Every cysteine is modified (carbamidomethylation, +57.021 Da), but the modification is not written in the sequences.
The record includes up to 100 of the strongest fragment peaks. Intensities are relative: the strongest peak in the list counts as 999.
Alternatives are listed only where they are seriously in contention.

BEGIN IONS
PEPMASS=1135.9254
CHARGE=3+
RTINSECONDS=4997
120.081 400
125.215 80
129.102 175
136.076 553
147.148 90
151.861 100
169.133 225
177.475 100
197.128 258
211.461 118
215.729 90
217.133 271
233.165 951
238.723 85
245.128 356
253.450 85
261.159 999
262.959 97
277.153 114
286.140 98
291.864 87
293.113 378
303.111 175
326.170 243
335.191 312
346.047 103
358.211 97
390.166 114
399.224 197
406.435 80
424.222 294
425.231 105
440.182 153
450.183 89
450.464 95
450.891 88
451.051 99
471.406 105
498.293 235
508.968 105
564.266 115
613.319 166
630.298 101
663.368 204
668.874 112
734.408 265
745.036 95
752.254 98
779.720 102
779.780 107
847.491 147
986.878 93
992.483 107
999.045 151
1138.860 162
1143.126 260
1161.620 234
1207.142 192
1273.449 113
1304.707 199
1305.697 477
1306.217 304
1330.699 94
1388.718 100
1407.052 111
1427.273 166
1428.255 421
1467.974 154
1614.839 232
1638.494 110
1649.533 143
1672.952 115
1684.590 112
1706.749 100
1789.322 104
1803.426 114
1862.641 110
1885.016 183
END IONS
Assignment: FLYEPFPVESSLLGVLSDHLNAEIAGGTITSK selected as M+1 [fairly high, 85%]
Modifications: none
Molecular formula: C156H242N36O49
Monoisotopic mass: 3403.7551 Da
Backbone bonds with an ion: 8 of 31
Protein match: Activating signal cointegrator 1 complex subunit 3 (ASCC3, Q8N3C0)
Residues: 1716-1747
Neutral mass: 3404.754 Da (M+1 peak)
What each peak is: 335.191 y3 +TSK | 663.368 y7 | 734.408 y8 +A | 847.491 y9 +I | 1161.620 y12 +NAE | 1304.707 y26²⁺ | 261.159 b2 +FL | 424.222 b3 +Y | 129.102 y1-H2O | 233.165 a2 | 326.170 int(PVE) | 390.166 int(YEP) | 613.319 int(PVESSL) | 120.081 immonium F | 136.076 immonium Y

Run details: The sample was taken from Homo sapiens. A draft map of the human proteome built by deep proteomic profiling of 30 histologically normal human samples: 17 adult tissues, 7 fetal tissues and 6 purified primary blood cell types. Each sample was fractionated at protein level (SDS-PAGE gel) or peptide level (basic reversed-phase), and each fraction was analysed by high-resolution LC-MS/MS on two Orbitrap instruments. Sample conditions: clinical group: histologically normal; time: adult; material: monocytes; extract: basic reversed-phase peptide fractionation; method: basic reversed-phase fractionation, LTQ Orbitrap Elite; fraction: 05. The protein sample was treated with trypsin for digestion. Note that fragmentation was by HCD.